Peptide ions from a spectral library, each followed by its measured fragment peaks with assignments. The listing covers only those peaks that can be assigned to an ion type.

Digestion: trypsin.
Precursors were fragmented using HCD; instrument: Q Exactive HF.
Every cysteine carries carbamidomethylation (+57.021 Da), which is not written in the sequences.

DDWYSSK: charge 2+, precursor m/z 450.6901
129.102   628 "y1-H2O"; 130.086   305 "y1-NH3"; 136.076   549 "Y immonium"; 147.113   550 "y1"; 159.091   999 "W immonium"; 203.066   321 "a2"; 216.134   237 "y2-H2O"; 231.061   235 "b2"
234.145   639 "y2"; 321.177   600 "y3"; 327.148   216 "y5-NH3++"; 466.230   54 "y4-H2O"; 484.241   698 "y4"; 670.316   394 "y5"
Match confidence: 98%

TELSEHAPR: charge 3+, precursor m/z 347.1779
110.071   519 "H immonium"; 203.103   999 "a2"; 231.098   170 "b2"; 240.638   927 "y4++"; 272.171   404 "y2"; 296.153   424 "y5-H2O++"; 343.207   571 "y3"; 405.216   641 "y7++"
460.734   232 "y8-H2O++"; 480.268   520 "y4"; 609.305   157 "y5"; 696.341   412 "y6"
Match confidence: 99%

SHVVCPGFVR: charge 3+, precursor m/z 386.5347
110.071   235 "H immonium"; 120.081   999 "F immonium"; 133.043   449 "C(cam) immonium"; 175.119   826 "y1"; 225.098   444 "b2"; 274.186   97 "y2"; 288.168   232 "y5++"; 302.150   89 "int PGF"
324.166   692 "b3"; 421.255   303 "y3"; 423.235   383 "b4"; 478.278   419 "y4"; 575.330   603 "y5"
Match confidence: 99%